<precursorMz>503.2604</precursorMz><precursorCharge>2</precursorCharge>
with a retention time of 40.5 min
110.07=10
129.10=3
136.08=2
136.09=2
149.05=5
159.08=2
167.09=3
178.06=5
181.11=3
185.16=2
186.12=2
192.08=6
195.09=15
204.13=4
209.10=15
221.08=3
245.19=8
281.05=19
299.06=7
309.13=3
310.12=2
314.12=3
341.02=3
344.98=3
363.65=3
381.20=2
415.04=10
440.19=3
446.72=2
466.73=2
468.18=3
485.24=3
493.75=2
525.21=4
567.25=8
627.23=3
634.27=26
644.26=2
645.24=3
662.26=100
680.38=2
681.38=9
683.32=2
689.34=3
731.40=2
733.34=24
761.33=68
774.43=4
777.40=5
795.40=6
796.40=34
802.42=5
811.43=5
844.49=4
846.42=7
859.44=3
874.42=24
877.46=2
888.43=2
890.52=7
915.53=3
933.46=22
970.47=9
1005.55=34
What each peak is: 245.19 [y2 +LL], 811.43 [y7], 195.09 [b2 +GH], 310.12 [b3 +D], 525.21 [b5 +TN], 662.26 [b6 +H], 761.33 [b7 +V], 874.42 [b8 +L], 644.26 [b6-H2O], 645.24 [b6-NH3], 167.09 [a2], 634.27 [a6], 733.34 [a7], 846.42 [a8], 468.18 [internal HDTN], 110.07 [immonium H]
Proposed peptide: GHDTNHVLL, near certain, 99%
Chemical formula: C43H68N14O14 | Share of listed intensity explained: 52% | Cleavages seen: 6 of 8 | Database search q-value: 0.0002 | Protein's organism: Homo sapiens | Neutral mass: 1004.506 Da | Order taken from the database: G1-H2, T4-N5

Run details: The biological material was derived from Homo sapiens. Protease: none. Instrument: Orbitrap Ascend.